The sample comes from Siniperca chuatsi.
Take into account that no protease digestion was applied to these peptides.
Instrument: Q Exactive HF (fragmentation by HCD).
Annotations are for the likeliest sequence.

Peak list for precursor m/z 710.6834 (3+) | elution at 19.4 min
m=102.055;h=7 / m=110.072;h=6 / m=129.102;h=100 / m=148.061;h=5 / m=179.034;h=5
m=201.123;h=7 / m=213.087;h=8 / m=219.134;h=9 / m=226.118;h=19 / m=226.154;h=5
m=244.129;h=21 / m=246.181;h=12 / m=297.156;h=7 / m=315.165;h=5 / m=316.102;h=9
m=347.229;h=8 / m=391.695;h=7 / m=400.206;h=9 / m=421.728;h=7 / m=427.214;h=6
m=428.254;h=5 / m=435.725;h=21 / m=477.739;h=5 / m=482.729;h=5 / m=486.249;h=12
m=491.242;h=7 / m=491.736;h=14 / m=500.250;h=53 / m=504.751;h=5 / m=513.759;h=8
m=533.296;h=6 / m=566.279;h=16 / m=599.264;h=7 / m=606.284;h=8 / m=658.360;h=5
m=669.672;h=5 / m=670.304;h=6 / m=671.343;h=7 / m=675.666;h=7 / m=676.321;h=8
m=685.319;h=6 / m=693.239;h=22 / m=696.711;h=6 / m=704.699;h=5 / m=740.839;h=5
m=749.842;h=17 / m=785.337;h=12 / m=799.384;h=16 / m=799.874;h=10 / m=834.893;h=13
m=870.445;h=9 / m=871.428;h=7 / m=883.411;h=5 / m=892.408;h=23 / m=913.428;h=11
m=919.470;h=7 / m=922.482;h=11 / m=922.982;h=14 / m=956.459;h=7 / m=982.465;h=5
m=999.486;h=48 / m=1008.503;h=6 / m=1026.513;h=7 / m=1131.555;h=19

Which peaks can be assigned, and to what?
y2 +IS 219.134 | y3 +K 347.229 | y5 +AD 533.296 | y9 919.470 | y11 +PD 1131.555 | y11^2+ 566.279 | b5 671.343 | b6^2+ +Q 400.206 | b7 +A 870.445 | b7^2+ 435.725 | b8 +E 999.486 | b8^2+ 500.250 | b10^2+ +PD 606.284 | b12^2+ +GT 685.319 | b13^2+ +E 749.842 | b14^2+ +V 799.384 | b15^2+ +A 834.893 | b16^2+ +D 892.408 | b17^2+ +K 956.459 | y2-H2O 201.123 | b6-NH3^2+ 391.695 | b7-NH3^2+ 427.214 | b8-NH3 982.465 | b8-H2O^2+ 491.242 | b8-NH3^2+ 491.736 | b12-H2O^2+ 676.321 | b13-H2O^2+ 740.839 | b16-H2O^2+ 883.411 | internal-PD 213.087 | internal-DK 244.129 | internal-ADK 315.165 | internal-PDGTEV 599.264 | imm. E 102.055

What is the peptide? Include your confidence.
KQREEQAEPDGTEVADKIS
Reliability: secure